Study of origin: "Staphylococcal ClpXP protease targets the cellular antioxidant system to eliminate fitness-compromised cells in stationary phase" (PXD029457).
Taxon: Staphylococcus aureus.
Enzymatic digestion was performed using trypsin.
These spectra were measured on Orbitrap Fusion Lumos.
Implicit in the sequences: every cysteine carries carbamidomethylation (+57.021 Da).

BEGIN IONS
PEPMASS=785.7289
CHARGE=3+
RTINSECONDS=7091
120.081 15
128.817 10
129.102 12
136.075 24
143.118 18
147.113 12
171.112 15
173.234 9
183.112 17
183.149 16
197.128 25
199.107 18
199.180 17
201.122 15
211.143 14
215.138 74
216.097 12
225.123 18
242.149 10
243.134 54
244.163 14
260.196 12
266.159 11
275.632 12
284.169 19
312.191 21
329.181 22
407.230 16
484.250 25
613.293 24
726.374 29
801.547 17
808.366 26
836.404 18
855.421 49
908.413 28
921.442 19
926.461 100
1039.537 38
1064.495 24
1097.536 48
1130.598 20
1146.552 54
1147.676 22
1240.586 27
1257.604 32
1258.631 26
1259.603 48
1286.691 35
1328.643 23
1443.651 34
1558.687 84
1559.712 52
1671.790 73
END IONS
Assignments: 147.11 -> y1 +K, 284.17 -> y2 +H, 484.25 -> y4 +AE, 613.29 -> y5 +E, 726.37 -> y6 +I, 855.42 -> y7 +E, 926.46 -> y8 +A, 1039.54 -> y9 +L, 1257.60 -> y10 +W[Dioxidation], 1328.64 -> y11 +A, 1443.65 -> y12 +D, 1558.69 -> y13 +D, 1671.79 -> y14 +I, 836.40 -> y14++, 921.44 -> y16++ +GI, 243.13 -> b2 +EL, 129.10 -> y1-H2O, 266.16 -> y2-H2O, 1240.59 -> y10-NH3, 225.12 -> b2-H2O, 215.14 -> a2, 143.12 -> internal-GI-CO, 171.11 -> internal-GI, 183.11 -> internal-LS-H2O, 201.12 -> internal-LS, 216.10 -> internal-SAG, 242.15 -> internal-AGI, 329.18 -> internal-LSAG
First choice: ELLSAGIIDDAW[Dioxidation]LAEIEAEHK
Match probability: 90%
Could also be: -
Molecular formula: C104H163N25O37
Monoisotopic mass: 2354.1642 Da
Cleavages seen: 15 of 20
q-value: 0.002